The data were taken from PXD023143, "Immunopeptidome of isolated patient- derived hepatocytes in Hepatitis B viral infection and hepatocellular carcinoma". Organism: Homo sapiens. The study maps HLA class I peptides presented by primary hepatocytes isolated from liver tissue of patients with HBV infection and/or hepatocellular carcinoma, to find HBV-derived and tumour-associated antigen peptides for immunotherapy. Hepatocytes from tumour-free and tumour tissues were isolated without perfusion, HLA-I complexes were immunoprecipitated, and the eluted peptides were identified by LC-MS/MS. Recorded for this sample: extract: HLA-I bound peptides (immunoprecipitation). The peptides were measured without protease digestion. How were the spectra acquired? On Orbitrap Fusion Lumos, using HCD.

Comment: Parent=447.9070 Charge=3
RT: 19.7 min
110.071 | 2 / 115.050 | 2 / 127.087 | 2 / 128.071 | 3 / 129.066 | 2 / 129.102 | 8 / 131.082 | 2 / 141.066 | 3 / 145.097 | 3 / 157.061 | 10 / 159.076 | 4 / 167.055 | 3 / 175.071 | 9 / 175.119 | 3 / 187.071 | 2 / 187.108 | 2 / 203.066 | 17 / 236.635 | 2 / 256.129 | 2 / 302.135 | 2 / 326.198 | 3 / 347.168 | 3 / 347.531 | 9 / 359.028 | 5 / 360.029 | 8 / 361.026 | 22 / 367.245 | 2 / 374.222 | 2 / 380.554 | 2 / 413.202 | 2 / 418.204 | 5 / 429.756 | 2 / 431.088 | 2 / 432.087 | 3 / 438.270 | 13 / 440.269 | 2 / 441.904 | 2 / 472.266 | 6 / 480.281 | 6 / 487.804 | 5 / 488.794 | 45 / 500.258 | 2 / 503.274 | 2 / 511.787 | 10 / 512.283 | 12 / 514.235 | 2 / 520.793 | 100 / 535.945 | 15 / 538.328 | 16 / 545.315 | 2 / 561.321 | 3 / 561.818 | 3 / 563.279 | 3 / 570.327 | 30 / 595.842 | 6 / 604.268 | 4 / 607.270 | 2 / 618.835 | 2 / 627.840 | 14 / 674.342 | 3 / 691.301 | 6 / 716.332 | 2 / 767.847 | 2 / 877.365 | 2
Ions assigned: y5 674.342, y7^2+ 472.266, y8^2+ 520.793, y8^3+ 347.531, y9^2+ 570.327, y9^3+ 380.554, y10^2+ 627.840, b2 203.066, b3 302.135, y7-CH4SO^2+ 440.269, y8-CH4SO^2+ 488.794, y8-H2O^2+ 511.787, y8-NH3^2+ 512.283, y9-CH4SO^2+ 538.328, y9-H2O^2+ 561.321, y9-NH3^2+ 561.818, y10-CH4SO^2+ 595.842, y10-H2O^2+ 618.835, a2 175.071, prec-H2O^3+ 441.904, internal-PIR 367.245, H immonium 110.071
ID: SDVPIRHSRKM[Oxidation]
Conf.: confident, 99%
Modified residues: oxidation on M11
Backbone bonds with an ion: 5 of 10
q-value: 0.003
Protein match: Trifunctional enzyme subunit beta, mitochondrial (HADHB, P55084)
Position in protein: 169-179
Observed mass: 1340.699 Da
Residues the ladder does not order: I5-R6, H7-M11